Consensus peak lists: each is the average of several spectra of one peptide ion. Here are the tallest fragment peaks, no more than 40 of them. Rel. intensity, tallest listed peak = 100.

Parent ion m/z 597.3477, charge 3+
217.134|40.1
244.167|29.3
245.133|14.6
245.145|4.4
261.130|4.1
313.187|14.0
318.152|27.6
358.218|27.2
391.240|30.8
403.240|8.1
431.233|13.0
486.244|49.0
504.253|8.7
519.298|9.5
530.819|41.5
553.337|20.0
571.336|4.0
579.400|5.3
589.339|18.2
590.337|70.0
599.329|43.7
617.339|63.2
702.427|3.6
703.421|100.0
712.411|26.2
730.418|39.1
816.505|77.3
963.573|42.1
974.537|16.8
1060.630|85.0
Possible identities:
- IM[Oxidation]GLSVIPFIIAQFPK	99%
Formula: C87H140N18O20S
Calculated mass: 1789.0212 Da
Intensity explained: 92%
Peaks accounted for: internal PF-CO at 217.134 | y(2) at 244.167 | internal PF at 245.133 | b(2) at 261.130 | internal IAQ at 313.187 | b(3) at 318.152 | internal IPF at 358.218 | y(3) at 391.240 | a(4) at 403.240 | b(4) at 431.233 | y(4) at 519.298 | y(9)++ at 530.819 | b(6)-CH4SO at 553.337 | a(6) at 589.339 | y(5) at 590.337 | b(6)-H2O at 599.329 | b(6) at 617.339 | a(7) at 702.427 | y(6) at 703.421 | b(7)-H2O at 712.411 | b(7) at 730.418 | y(7) at 816.505 | y(8) at 963.573 | b(9) at 974.537 | y(9) at 1060.630

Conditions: Species of origin: Zea mays. The experiment used CID for fragmentation.